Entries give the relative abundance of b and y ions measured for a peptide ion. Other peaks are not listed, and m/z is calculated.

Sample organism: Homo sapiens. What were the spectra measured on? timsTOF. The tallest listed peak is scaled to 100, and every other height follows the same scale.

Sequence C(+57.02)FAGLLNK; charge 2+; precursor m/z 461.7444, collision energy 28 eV
261.156,"70.3" <y2>
374.240,"28.7" <y3>
379.143,"20.3" <b3>
436.165,"47.0" <b4>
487.324,"35.6" <y4>
544.345,"100.0" <y5>
549.249,"32.2" <b5>
615.382,"52.5" <y6>
762.451,"37.6" <y7>

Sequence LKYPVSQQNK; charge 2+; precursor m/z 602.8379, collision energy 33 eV
242.186,"50.0" <b2>
261.156,"31.2" <y2>
389.214,"36.7" <y3>
405.250,"59.6" <b3>
502.302,"18.8" <b4>
517.273,"29.2" <y4>
604.305,"20.0" <y5>
703.373,"45.4" <y6>
800.426,"100.0" <y7>
816.461,"21.7" <b7>
944.520,"44.6" <b8>
963.489,"88.3" <y8>
1091.584,"15.8" <y9>

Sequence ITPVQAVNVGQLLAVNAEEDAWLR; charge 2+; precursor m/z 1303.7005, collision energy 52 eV
288.203,"100.0" <y2>
474.282,"69.3" <y3>
610.356,"78.4" <b6>
660.346,"95.5" <y5>
709.424,"38.6" <b7>
918.432,"30.7" <y7>
922.536,"61.4" <b9>
989.469,"44.3" <y8>
1103.512,"38.6" <y9>
1202.580,"92.0" <y10>
1220.700,"76.1" <b12>
1273.617,"36.4" <y11>
1333.784,"55.7" <b13>

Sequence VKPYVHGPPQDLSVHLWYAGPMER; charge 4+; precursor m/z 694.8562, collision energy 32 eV
439.748,"82.5" <b8^2+>
532.255,"76.2" <y4>
589.276,"60.3" <y5>
660.313,"50.8" <y6>
679.837,"57.1" <y11^2+>
724.414,"71.4" <b6>
759.409,"100.0" <b14^2+>
781.436,"23.0" <b7>
823.377,"70.7" <y7>
837.409,"79.3" <y14^2+>
901.438,"77.8" <y15^2+>
977.520,"96.8" <b17^2+>
1009.456,"47.6" <y8>
1027.002,"57.1" <y18^2+>
1095.531,"44.4" <y19^2+>
1122.540,"41.3" <y9>
1145.065,"48.4" <y20^2+>
1226.597,"38.1" <y21^2+>